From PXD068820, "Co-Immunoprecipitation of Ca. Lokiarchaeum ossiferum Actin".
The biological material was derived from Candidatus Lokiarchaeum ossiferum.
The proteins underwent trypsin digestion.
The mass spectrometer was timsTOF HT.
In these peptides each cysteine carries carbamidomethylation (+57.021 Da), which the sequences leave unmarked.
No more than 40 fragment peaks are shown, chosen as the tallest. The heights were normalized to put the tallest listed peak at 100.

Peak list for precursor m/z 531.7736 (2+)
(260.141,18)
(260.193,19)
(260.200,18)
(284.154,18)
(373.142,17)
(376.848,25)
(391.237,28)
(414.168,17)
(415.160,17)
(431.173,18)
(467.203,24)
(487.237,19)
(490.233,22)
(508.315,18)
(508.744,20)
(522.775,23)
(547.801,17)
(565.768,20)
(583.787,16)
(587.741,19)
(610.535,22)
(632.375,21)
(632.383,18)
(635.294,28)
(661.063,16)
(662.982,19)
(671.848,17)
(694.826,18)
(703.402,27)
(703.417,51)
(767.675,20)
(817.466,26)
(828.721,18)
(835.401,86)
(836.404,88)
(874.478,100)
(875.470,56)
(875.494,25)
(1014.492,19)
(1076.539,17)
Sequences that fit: {"GMGNAVAAMKI": "very high"}
PTMs: none
Error: -3.3 ppm
Intensity explained: 26%
Bonds covered: 6 of 10
Source protein: DNA-directed RNA polymerase RBP11-like dimerisation domain-containing protein (NEF87_001956, A0ABY6HQ79)
Precursor neutral mass: 1061.533 Da
Stretches of unproven order: G1-M2, V6-A8, K10-I11
Identified fragments: 260.200 y2, 391.237 y3, 431.173 b5, 522.775 prec-H2O++, 632.383 y6, 703.417 y7, 817.466 y8, 874.478 y9